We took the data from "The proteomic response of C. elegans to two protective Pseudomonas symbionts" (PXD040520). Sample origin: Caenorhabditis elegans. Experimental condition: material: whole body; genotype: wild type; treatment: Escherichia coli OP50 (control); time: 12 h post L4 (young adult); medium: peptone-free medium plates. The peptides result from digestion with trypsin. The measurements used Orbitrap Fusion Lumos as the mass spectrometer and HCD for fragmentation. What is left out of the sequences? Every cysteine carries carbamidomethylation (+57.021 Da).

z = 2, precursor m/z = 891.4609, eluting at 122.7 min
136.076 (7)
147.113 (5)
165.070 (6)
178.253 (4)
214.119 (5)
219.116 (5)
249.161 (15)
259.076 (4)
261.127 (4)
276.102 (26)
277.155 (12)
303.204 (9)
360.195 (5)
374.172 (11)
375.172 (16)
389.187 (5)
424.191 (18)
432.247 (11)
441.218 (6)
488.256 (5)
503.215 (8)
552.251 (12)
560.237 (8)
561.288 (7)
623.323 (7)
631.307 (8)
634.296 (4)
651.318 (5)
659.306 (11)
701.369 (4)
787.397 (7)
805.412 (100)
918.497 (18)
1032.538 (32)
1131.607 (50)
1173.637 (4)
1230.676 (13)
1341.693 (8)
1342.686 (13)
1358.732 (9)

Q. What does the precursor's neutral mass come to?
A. Take the m/z, subtract 1.00728, multiply what remains by 2, and you get 1780.907 Da.

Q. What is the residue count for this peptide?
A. The peptide has 15 residues.

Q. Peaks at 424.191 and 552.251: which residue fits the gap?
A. The gap comes to 128.060. The residue that fits is glutamine (Q), residue mass 128.059.

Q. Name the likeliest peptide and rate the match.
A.
- YLM[Oxidation]QVVNIPFEEGVK, probability 0.99

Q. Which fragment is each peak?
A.
136.076 → immonium Y
147.113 → y1
214.119 → VN internal
249.161 → a2
261.127 → LM[Oxidation] internal
276.102 → M[Oxidation]Q internal
277.155 → b2
303.204 → y3
360.195 → b3-CH4SO
374.172 → PFE internal
375.172 → M[Oxidation]QV internal
389.187 → LM[Oxidation]Q internal
424.191 → b3
432.247 → y4
488.256 → LM[Oxidation]QV internal
503.215 → PFEE internal
552.251 → b4
560.237 → PFEEG internal
561.288 → y5
623.323 → a5
634.296 → b5-NH3
651.318 → b5
659.306 → PFEEGV internal
787.397 → y7-H2O
805.412 → y7
918.497 → y8
1032.538 → y9
1131.607 → y10
1230.676 → y11
1358.732 → y12

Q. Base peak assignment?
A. m/z 805.412 is y7: the last 7 residues (PFEEGVK), charge 1+.

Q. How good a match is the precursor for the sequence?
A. The calculated m/z equals 891.4608; accordingly, the error equals +0.2 ppm.